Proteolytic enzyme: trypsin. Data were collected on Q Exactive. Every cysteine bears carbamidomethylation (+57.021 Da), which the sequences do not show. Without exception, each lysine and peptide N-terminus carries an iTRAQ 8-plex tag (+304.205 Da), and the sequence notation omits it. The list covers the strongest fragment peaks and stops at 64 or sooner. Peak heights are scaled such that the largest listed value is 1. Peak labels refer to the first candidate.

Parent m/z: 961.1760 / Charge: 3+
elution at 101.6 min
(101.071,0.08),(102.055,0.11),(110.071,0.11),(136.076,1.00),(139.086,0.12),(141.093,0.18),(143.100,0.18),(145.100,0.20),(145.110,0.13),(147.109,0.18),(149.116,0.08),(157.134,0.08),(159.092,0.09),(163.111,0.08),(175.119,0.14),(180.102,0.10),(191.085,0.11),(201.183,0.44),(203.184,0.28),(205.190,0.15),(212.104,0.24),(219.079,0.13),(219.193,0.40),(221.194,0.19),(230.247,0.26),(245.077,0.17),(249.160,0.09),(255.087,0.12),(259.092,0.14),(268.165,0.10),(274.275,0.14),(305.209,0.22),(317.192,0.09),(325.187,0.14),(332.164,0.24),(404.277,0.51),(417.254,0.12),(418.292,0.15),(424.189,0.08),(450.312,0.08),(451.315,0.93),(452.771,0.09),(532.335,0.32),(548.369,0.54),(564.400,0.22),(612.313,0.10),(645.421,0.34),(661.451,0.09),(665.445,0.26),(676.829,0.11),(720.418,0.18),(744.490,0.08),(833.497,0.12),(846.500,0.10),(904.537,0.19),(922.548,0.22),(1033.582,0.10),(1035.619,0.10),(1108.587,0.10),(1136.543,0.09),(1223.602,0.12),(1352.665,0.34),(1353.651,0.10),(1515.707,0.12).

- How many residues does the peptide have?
  19 amino acid residues.

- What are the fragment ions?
  101.071 immonium Q | 102.055 immonium E | 136.076 immonium Y | 305.209 intact tag | 332.164 int. IM[Oxidation]A | 404.277 b1 | 424.189 int. YIM[Oxidation] | 451.315 y1 | 452.771 y5-H2O²⁺ | 532.335 b2 | 564.400 y2 | 645.421 b3 | 665.445 y3 | 846.500 b5 | 904.537 y5-H2O | 922.548 y5 | 1035.619 y6 | 1108.587 b7 | 1223.602 b8 | 1352.665 b9 | 1515.707 b10

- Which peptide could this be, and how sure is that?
  1. VQLSNDFDEYIM[Oxidation]AIEQTIK 99%

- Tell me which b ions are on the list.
  b1, b2, b3, b5, b7, b8, b9 and b10.

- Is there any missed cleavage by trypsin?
  None.